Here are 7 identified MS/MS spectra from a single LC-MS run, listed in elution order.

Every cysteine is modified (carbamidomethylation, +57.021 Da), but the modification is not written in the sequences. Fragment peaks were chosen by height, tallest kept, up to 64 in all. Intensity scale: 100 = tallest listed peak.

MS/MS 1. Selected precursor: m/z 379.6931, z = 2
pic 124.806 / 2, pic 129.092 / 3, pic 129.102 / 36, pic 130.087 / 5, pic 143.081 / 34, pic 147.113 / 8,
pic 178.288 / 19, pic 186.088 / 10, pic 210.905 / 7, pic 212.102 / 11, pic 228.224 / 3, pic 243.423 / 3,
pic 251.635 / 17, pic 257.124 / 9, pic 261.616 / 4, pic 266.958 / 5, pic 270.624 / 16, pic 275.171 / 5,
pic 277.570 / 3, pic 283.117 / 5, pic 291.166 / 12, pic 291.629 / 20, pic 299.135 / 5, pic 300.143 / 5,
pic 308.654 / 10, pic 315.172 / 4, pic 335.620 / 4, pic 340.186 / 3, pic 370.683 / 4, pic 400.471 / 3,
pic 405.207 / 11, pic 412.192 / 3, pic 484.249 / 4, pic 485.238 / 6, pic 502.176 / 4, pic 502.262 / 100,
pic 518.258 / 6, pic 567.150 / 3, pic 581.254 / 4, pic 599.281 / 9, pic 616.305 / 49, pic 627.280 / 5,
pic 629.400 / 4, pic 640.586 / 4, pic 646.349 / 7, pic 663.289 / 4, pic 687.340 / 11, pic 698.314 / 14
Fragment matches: 502.262 = y5, 616.305 = y6, 129.102 = y1-H2O, 143.081 = b2, 251.635 = y5(2+), 291.166 = y3, 212.102 = internal-NP, 687.340 = y7, 405.207 = y4, 186.088 = internal-AN, 308.654 = y6(2+), 599.281 = y6-NH3, 257.124 = b3, 147.113 = y1, 485.238 = y5-NH3, 300.143 = y6-NH3(2+), 130.087 = y1-NH3, 299.135 = internal-PNS, 370.683 = parent-H2O(2+), 484.249 = y5-H2O
Top candidate: AANPNSGK (99%)

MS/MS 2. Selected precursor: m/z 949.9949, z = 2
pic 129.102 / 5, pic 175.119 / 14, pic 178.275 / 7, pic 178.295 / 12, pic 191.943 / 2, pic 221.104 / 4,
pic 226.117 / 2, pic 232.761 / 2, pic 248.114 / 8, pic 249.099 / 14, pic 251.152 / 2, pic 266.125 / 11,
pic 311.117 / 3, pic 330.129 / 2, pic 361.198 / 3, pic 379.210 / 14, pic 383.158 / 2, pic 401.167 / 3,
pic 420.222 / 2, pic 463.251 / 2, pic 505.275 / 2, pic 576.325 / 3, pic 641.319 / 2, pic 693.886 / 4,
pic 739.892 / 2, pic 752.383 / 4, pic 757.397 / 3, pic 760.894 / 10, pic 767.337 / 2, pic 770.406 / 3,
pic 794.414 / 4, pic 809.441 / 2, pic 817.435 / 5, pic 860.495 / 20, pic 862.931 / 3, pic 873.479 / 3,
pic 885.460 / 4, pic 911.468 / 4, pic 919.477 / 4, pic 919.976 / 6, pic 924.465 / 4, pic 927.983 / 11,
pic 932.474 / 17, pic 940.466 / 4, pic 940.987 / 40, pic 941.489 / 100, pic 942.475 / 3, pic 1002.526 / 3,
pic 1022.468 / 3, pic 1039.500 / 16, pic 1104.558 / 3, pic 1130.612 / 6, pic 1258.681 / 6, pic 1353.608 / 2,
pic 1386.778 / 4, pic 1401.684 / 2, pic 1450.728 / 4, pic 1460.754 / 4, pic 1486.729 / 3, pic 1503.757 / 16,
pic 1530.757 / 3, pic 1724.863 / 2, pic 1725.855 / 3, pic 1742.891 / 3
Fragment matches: 941.489 = parent-NH3(2+), 940.987 = parent-H2O(2+), 860.495 = y8, 1039.500 = b8, 1503.757 = y13-NH3, 175.119 = y1, 379.210 = b3, 249.099 = b2-NH3, 266.125 = b2, 760.894 = y13(2+), 248.114 = b2-H2O, 817.435 = y14(2+), 752.383 = y13-NH3(2+), 924.465 = b7, 361.198 = b3-H2O, 1022.468 = b8-NH3, 1725.855 = b15 M+1, 862.931 = b15(2+), 1104.558 = y10, 1724.863 = b15, 505.275 = y5, 641.319 = b10(2+), 251.152 = internal-HI
Top candidate: QHIPYREDKNLTGTAR (99%)

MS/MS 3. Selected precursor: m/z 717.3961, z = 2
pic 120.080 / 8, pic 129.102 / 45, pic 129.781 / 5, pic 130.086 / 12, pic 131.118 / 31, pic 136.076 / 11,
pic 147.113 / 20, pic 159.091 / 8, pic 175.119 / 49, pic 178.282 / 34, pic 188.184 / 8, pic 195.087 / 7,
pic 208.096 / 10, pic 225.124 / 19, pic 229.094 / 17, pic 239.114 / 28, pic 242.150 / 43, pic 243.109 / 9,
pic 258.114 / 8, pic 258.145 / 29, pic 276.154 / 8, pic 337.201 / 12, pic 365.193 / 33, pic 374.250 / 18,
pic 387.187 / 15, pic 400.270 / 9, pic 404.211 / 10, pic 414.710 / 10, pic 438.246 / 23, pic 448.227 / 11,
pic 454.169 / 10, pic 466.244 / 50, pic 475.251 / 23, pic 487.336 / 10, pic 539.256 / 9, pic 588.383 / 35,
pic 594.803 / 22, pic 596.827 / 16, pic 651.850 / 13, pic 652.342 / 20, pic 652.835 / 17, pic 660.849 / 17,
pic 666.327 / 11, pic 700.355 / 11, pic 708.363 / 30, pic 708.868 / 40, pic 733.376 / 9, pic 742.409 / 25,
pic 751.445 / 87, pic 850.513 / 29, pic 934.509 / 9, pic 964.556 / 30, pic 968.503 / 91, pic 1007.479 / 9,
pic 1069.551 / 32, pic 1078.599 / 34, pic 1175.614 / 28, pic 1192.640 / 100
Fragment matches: 1192.640 = y10, 751.445 = y6, 175.119 = y1, 242.150 = b2, 588.383 = y5, 1078.599 = y9, 964.556 = y8, 850.513 = y7, 1175.614 = y10-NH3, 652.342 = y11-NH3(2+), 225.124 = b2-NH3, 374.250 = y3, 229.094 = internal-NN, 660.849 = y11(2+), 596.827 = y10(2+), 651.850 = y11-H2O(2+), 136.076 = Imm-Y, 487.336 = y4, 243.109 = internal-QN
Top candidate: LQNNNVYTIAKR (99%)
Likely also present: GGIHTPEGPIAQEK [z=2] - 147.113 = y1, 276.154 = y2, 365.193 = b4, 404.211 = y3, 475.251 = y4, 742.409 = y7, 968.503 = y9, 1069.551 = y10

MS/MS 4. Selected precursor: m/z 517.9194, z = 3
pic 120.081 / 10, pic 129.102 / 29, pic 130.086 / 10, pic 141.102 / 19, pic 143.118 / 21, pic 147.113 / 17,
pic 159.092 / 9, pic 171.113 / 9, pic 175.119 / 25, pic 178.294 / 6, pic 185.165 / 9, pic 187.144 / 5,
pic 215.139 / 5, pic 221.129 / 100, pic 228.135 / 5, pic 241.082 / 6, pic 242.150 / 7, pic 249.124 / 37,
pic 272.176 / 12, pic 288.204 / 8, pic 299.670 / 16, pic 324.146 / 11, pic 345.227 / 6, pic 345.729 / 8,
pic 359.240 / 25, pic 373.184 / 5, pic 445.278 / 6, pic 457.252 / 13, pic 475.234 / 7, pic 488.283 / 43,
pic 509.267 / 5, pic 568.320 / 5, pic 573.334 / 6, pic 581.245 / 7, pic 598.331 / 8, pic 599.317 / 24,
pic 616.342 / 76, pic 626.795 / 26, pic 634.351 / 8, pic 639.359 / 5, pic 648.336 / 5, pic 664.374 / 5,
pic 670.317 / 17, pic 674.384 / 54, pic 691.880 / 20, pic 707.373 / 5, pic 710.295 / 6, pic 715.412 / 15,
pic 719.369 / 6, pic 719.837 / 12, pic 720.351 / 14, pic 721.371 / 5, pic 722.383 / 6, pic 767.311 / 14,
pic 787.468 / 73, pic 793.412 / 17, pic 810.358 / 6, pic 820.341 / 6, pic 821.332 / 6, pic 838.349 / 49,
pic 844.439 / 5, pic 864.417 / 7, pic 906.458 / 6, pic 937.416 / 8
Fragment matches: 129.102 = y1-H2O, 626.795 = y10(2+), 147.113 = y1, 272.176 = a2, 719.837 = y11(2+), 120.081 = Imm-F, 130.086 = y1-NH3, 159.092 = Imm-W, 844.439 = y7, 707.373 = y6
Top candidate: LWCTFHDKSMVK (90%)

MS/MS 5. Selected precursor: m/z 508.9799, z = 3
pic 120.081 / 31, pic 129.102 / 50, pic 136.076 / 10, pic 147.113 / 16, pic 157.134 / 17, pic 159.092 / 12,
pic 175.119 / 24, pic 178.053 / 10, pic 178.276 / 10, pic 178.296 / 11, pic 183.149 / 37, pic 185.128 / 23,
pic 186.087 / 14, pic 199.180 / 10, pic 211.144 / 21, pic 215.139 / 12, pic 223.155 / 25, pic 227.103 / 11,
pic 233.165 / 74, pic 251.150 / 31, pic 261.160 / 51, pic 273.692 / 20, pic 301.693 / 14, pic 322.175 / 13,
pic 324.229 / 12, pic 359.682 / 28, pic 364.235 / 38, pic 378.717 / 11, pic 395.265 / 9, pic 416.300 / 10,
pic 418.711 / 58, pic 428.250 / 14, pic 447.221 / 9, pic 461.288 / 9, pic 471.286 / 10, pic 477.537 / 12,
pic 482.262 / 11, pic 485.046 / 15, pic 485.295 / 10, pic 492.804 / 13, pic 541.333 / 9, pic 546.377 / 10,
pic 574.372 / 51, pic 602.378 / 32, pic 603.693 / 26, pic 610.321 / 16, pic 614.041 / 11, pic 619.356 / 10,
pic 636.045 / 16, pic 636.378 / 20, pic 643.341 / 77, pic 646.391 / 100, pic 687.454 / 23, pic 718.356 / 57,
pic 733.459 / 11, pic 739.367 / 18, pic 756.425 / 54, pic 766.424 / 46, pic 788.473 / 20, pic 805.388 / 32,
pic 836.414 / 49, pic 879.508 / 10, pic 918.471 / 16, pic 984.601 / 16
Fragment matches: 602.378 = y4, 175.119 = y1, 788.473 = y6, 984.601 = y8, 428.250 = b4, 301.693 = y4(2+), 492.804 = y8(2+), 159.092 = Imm-W, 471.286 = y12(3+), 416.300 = y3, 541.333 = b5
Top candidate: IGEKIPVSVWIKR (90%)

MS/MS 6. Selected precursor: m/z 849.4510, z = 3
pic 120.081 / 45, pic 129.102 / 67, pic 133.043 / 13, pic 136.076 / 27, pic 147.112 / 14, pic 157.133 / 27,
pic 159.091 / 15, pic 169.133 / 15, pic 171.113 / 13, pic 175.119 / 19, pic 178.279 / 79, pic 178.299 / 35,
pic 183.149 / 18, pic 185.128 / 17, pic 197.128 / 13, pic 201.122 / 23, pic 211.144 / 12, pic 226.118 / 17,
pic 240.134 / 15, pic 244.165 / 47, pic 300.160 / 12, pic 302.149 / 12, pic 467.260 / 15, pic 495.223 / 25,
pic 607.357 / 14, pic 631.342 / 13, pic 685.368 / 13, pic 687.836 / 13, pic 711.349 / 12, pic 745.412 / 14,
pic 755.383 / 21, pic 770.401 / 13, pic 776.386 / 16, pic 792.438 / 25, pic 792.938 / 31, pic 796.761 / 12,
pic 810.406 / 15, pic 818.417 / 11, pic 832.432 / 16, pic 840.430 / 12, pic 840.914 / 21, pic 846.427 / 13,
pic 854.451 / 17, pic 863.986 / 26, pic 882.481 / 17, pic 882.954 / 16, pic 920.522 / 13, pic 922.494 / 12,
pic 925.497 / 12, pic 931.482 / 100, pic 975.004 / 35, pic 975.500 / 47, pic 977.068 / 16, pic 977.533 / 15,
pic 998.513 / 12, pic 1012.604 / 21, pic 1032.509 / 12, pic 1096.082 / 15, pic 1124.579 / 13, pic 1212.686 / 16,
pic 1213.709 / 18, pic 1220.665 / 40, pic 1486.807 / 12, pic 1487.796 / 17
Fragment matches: 931.482 = y19(2+), 129.102 = y1-H2O, 975.500 = y20(2+) M+1, 244.165 = y2, 120.081 = Imm-F, 1220.665 = y12, 975.004 = y20(2+), 157.133 = a2, 226.118 = internal-GPA, 185.128 = b2, 882.481 = y8, 854.451 = y17(2+), 882.954 = y18(2+), 467.260 = b6-H2O, 147.112 = y1, 770.401 = y15(2+), 1124.579 = y23(2+), 302.149 = internal-FPG
Top candidate: ALGGSVLSPGPAGDFPGALHGLSMLPK (90%)

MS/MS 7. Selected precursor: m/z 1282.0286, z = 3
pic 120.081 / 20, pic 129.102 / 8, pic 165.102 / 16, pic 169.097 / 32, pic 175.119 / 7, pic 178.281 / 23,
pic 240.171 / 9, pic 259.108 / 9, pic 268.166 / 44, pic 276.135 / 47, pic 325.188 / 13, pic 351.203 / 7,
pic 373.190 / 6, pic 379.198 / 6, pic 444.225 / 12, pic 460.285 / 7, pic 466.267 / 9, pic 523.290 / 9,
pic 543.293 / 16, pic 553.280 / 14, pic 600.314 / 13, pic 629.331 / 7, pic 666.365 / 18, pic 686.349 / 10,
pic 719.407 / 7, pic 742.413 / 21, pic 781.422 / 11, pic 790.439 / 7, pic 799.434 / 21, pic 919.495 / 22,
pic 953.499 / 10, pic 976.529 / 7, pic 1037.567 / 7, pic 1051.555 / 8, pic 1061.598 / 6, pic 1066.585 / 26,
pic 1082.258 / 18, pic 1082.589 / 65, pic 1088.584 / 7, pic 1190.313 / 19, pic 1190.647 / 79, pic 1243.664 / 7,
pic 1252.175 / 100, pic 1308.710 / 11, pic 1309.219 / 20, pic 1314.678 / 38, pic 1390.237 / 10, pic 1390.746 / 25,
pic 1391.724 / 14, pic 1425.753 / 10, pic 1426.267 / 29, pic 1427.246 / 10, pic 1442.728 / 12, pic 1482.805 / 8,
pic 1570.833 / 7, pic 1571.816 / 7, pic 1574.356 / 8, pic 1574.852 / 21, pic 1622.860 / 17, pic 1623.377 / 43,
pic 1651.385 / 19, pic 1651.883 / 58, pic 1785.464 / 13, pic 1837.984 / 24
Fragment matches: 1252.175 = y23(2+), 1190.647 = y34(3+) M+1, 1651.883 = y31(2+) M+1, 276.135 = b2, 268.166 = internal-PAV, 1314.678 = y12, 1390.746 = y25(2+) M+1, 1837.984 = y17, 919.495 = y17(2+), 742.413 = y6-NH3, 1574.852 = y29(2+) M+1, 120.081 = Imm-F, 1309.219 = y24(2+) M+1, 1190.313 = y34(3+), 1651.385 = y31(2+), 666.365 = internal-PPVMQL, 1622.860 = y30(2+), 543.293 = b5, 553.280 = internal-PPVMQ, 600.314 = b6, 325.188 = internal-PAVG, 444.225 = b4, 1442.728 = y13, 1308.710 = y24(2+), 1425.753 = y26(2+), 1390.237 = y25(2+), 1427.246 = b27-NH3(2+), 259.108 = b2-NH3, 466.267 = internal-PPSLA, 1574.356 = y29(2+), 175.119 = y1, 460.285 = y4, 1570.833 = y14, 1243.664 = y23-NH3(2+), 1088.584 = y10, 629.331 = internal-PPSLAY, 976.529 = b10-H2O, 351.203 = internal-VGPP, 373.190 = b3
Top candidate: FQPAVGPPSLAYLPPVMQLPGLKQPENGGTWLTLAR (90%)

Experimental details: Sample origin: Mus musculus. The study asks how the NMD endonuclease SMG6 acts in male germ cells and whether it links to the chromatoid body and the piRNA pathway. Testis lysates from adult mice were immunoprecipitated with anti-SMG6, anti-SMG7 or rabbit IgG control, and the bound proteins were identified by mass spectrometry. Sample details: material: chromatoid body from testis; genotype: control (Smg6 floxed, Ngn3-Cre negative); extract: DDX4 immunoprecipitation (chromatoid body isolation). Proteins were proteolysed with trypsin. Data were collected with HCD fragmentation on LTQ Orbitrap Elite.